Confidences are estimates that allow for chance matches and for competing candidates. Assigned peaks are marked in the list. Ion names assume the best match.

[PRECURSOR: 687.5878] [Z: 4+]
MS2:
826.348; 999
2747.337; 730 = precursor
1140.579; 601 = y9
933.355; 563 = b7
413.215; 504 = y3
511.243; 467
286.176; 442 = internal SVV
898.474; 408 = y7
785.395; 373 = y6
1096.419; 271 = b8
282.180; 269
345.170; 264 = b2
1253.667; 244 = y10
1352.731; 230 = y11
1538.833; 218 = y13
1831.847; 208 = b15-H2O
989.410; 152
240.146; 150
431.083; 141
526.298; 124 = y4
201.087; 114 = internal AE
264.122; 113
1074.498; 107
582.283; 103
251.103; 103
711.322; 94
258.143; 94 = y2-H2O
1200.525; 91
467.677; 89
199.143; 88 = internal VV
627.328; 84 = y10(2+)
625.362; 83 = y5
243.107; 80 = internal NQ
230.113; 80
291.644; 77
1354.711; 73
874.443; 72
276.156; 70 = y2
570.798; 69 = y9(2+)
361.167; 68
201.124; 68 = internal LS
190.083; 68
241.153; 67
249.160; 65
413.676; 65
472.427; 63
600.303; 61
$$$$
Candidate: (+57.02)-RMP(+15.99)C(+57.02)AEDYLSVVLNQLC(+57.02)VLHEK
Reliability: 0.45
Other contenders: (+57.02)-RM(+15.99)PC(+57.02)AEDYLSVVLNQLC(+57.02)VLHEK (confidence 0.35)
Neutral mass: 2746.322 Da

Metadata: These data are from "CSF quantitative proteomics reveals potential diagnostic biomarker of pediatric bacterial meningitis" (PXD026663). Sample: Homo sapiens. Sample details: material: cerebrospinal fluid. Digested with trypsin. Data acquired on Q Exactive. These are deconvoluted peaks, so an ion of higher charge, the precursor included, can appear at its 1+ m/z.